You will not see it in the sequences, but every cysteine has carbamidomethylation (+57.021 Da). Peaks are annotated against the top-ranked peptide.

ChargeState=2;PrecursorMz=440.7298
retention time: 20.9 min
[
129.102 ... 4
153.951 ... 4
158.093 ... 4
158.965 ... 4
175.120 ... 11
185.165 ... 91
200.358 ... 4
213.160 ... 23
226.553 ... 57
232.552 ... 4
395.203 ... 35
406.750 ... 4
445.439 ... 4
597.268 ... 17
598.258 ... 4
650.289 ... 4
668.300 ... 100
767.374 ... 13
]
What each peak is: 175.120 -> y(1) +R, 395.203 -> y(3) +GY, 597.268 -> y(5) +SD, 668.300 -> y(6) +A, 767.374 -> y(7) +V, 213.160 -> b(2) +LV, 158.093 -> y(1)-NH3, 650.289 -> y(6)-H2O, 185.165 -> a(2)
Peptide matches: {"LVASDGYR": 0.99}
Modified residues: none
Calculated mass: 879.4450 Da
Precursor error: +0.0 ppm
Intensity explained: 77%
Backbone bonds with an ion: 5 of 7
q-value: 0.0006
Species: Fervidobacterium gondwanense
Neutral mass: 879.445 Da

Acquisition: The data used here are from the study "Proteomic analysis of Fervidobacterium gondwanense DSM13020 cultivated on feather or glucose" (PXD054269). Species sampled: Fervidobacterium gondwanense DSM 13020. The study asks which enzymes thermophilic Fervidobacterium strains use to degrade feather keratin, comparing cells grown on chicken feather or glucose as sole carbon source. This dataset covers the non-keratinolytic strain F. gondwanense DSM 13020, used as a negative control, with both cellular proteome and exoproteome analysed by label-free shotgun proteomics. The sample: strain: DSM 13020; genome: CP126501. Digestion: trypsin. The spectra were recorded on Orbitrap Exploris 480.